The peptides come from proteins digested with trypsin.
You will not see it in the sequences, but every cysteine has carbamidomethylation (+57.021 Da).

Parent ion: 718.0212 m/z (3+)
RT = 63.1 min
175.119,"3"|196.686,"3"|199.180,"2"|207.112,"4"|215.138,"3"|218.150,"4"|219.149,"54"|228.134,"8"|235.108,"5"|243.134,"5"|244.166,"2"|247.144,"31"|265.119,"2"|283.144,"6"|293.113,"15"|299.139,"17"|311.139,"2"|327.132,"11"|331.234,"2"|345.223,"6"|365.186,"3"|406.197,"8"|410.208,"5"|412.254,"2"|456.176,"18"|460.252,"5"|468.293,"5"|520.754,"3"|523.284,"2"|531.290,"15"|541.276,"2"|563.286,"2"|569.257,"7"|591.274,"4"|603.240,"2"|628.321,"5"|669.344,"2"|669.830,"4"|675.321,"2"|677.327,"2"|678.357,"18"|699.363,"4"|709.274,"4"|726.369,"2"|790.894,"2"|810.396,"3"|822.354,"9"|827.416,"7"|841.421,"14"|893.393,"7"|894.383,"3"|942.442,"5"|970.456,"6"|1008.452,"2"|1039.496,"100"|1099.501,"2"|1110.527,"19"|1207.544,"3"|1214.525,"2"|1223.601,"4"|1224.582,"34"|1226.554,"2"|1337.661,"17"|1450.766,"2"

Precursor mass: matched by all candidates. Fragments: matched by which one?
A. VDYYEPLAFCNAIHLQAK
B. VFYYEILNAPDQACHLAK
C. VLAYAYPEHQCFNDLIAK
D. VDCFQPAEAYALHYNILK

VFYYEILNAPDQACHLAK, labeled B. The counts of b and y ions that match are 1 for A, 15 for B, 3 for C and 1 for D.

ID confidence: 0.99
Interpreted peaks: 218.150 (y2+) | 331.234 (y3+) | 468.293 (y4+) | 628.321 (y5+) | 699.363 (y6+) | 827.416 (y7+) | 942.442 (y8+) | 1039.496 (y9+) | 1110.527 (y10+) | 1224.582 (y11+) | 1337.661 (y12+) | 669.344 (y12++) | 1450.766 (y13+) | 247.144 (b2+) | 410.208 (b3+) | 810.396 (y7-NH3+) | 1207.544 (y11-NH3+) | 219.149 (a2+) | 215.138 (internal EI-CO) | 228.134 (internal LN) | 243.134 (internal EI) | 265.119 (internal YE-CO) | 283.144 (internal FY-CO) | 293.113 (internal YE) | 299.139 (internal YY-CO) | 311.139 (internal FY) | 327.132 (internal YY) | 406.197 (internal YEI) | 412.254 (internal ILNA) | 456.176 (internal YYE) | 569.257 (internal YYEI) | 603.240 (internal FYYE) | 709.274 (internal PDQACH)